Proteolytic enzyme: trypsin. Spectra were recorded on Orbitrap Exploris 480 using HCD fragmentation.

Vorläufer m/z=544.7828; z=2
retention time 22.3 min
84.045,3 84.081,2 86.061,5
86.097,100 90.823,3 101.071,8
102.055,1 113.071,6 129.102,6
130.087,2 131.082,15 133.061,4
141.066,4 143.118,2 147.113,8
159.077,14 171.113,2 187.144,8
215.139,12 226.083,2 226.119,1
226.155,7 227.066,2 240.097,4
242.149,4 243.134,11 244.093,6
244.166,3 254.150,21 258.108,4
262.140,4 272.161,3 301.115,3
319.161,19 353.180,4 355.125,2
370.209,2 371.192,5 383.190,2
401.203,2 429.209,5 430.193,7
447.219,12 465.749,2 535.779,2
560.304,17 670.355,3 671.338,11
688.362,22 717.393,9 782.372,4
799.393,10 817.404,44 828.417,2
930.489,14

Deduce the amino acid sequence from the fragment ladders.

From precursor m/z 544.7828 and charge 2+, the neutral mass comes to 1087.551 Da.

y ladder, starting at 19.018 for water plus a proton, read from the C-terminus:
y1 147.113: +128.095 = K
y2 262.140: +115.027 = D
y3 319.161: +57.021 = G
y4 447.219: +128.058 = Q
y5 560.304: +113.085 = L/I
y6 688.362: +128.058 = Q
y7 817.404: +129.042 = E
y8 930.489: +113.085 = L/I
Gap between the last y ion and the whole peptide (MH+): 158.07 = a gap consistent with A + S, or G + T

b series, read from the N-terminus, beginning at a proton (1.007):
b2 159.077: +158.070 = a gap consistent with A + S, or G + T
b3 272.161: +113.084 = L/I
b4 401.203: +129.042 = E

Combined: <gap 158.070>LEQLQGDK. These steps give only the mass of each gap. Leu and Ile weigh the same, so both are written L.

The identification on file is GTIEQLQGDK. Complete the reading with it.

158.070 = GT (calculated 158.069)
Total: 1087.551 Da calculated, 1087.551 Da from the precursor.

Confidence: 0.99
Fragment matches:
147.113 y1
262.140 y2
319.161 y3
447.219 y4
560.304 y5
688.362 y6
817.404 y7
930.489 y8
465.749 y8^2
159.077 b2
272.161 b3
401.203 b4
129.102 y1-18
130.087 y1-17
429.209 y4-18
430.193 y4-17
670.355 y6-18
671.338 y6-17
799.393 y7-18
141.066 b2-18
254.150 b3-18
383.190 b4-18
131.082 a2
244.166 a3
535.779 precursor-18^2
187.144 internal TI-28
215.139 internal TI
240.097 internal EQ-18
242.149 internal QL
243.134 internal IE
258.108 internal EQ
301.115 internal QGD
353.180 internal IEQ-18
370.209 internal QLQ
371.192 internal IEQ
84.045 immonium E-18
84.081 immonium K-17
86.097 immonium L/I
101.071 immonium Q
102.055 immonium E